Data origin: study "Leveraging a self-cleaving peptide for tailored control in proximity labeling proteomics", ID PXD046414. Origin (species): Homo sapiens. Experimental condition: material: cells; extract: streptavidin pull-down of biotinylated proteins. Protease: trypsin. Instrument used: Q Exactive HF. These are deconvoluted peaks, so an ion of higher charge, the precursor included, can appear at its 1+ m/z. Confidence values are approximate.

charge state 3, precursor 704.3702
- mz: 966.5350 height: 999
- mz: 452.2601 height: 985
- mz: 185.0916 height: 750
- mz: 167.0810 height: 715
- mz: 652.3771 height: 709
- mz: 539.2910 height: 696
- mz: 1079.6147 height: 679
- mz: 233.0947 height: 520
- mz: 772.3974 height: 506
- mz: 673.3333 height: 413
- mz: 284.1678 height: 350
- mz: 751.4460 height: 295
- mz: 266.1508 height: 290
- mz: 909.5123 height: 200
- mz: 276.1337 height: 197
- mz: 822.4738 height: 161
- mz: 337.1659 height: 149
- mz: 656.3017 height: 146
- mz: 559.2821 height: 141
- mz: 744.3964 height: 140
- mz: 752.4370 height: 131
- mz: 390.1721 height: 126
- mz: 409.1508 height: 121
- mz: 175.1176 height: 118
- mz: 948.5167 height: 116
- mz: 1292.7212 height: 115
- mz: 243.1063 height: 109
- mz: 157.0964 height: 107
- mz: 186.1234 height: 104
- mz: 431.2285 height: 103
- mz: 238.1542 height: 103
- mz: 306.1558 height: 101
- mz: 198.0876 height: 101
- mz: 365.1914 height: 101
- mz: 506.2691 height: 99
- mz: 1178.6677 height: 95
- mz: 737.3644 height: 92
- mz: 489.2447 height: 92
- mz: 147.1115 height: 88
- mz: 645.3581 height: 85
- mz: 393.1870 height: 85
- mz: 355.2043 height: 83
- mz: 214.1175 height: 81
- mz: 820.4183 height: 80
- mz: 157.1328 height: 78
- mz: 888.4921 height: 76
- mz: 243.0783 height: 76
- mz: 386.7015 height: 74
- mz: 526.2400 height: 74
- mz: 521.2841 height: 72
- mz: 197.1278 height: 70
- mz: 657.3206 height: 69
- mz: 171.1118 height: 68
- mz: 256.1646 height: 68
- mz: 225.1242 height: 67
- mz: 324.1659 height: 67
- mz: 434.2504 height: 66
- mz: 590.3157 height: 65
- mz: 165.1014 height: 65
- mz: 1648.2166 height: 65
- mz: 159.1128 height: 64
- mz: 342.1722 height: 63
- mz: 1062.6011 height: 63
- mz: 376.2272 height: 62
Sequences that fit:
1) EMPSVFQNVLGSAVLSPAHK (very strong, 99%)
PTMs: none
Formula: C94H151N25O28S
Precursor mass error: +0.3 ppm
Share of listed intensity explained: 72%
Protein's organism: Homo sapiens
Precursor neutral mass: 2110.089 Da
Order taken from the database: E1-Q7
Labelled peaks:
- 966.5350: y10
- 452.2601: y4
- 185.0916: internal PS
- 167.0810: internal PS-H2O
- 652.3771: y6
- 539.2910: y5
- 1079.6147: y11
- 233.0947: a2
- 284.1678: y2
- 751.4460: y7
- 909.5123: y9
- 276.1337: internal FQ
- 822.4738: y8
- 559.2821: internal PSVFQ
- 390.1721: internal FQN
- 948.5167: y10-H2O
- 1292.7212: y13
- 243.1063: internal QN
- 157.0964: internal PS-CO
- 186.1234: internal NV-CO
- 431.2285: internal PSVF
- 306.1558: internal PAH
- 1178.6677: y12
- 489.2447: internal VFQN
- 147.1115: y1
- 393.1870: internal SPAH
- 355.2043: y3
- 214.1175: internal NV
- 243.0783: b2-H2O
- 526.2400: b5-H2O
- 521.2841: y5-H2O
- 171.1118: internal LG
- 434.2504: y4-H2O
- 1062.6011: y11-NH3
- 376.2272: y7++